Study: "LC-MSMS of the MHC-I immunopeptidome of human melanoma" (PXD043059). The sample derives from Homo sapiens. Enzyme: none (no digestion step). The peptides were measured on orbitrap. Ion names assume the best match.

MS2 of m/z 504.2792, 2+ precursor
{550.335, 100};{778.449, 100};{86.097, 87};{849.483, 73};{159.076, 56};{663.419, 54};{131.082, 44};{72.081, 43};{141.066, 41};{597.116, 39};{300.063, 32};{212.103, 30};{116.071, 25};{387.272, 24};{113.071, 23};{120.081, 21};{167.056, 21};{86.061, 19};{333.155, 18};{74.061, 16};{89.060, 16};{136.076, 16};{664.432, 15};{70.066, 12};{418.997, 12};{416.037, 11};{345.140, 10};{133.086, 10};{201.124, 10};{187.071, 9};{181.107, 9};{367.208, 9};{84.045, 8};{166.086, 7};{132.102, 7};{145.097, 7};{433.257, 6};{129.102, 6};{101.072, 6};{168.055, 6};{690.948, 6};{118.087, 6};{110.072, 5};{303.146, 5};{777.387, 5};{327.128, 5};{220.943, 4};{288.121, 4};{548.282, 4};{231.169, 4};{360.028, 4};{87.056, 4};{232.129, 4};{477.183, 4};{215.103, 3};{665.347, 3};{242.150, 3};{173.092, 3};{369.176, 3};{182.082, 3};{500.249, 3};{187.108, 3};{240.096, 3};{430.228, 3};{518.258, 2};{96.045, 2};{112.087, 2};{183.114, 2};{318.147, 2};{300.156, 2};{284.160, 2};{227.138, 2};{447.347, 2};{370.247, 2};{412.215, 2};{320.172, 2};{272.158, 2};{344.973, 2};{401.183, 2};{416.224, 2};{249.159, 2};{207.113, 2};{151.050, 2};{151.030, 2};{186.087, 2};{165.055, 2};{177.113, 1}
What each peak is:
132.102,y1 +L
231.169,y2 +V
387.272,y3 +R
550.335,y4 +Y
663.419,y5 +L
778.449,y6 +D
849.483,y7 +A
159.076,b2 +GT
345.140,b4 +AD
777.387,b7 +LYR
370.247,y3-NH3
141.066,b2-H2O
212.103,b3-H2O
327.128,b4-H2O
131.082,a2
145.097,int TA-CO
173.092,int TA
187.071,int AD
288.121,int TAD
300.156,int ADL
320.172,int YR
433.257,int LYR
548.282,int DLYR
72.081,imm. V
74.061,imm. T
86.097,imm. L/I
112.087,imm. R-NH3
136.076,imm. Y
Call: GTADLYRVL
Confidence: secure, 99%
Mods: none | Formula: C45H74N12O14 | Mass error: -0.9 ppm | Intensity explained: 63% | Bond coverage: 7 of 8 | Taxon: Homo sapiens | Observed mass: 1006.544 Da | Residues whose order the peaks leave open: G1-T2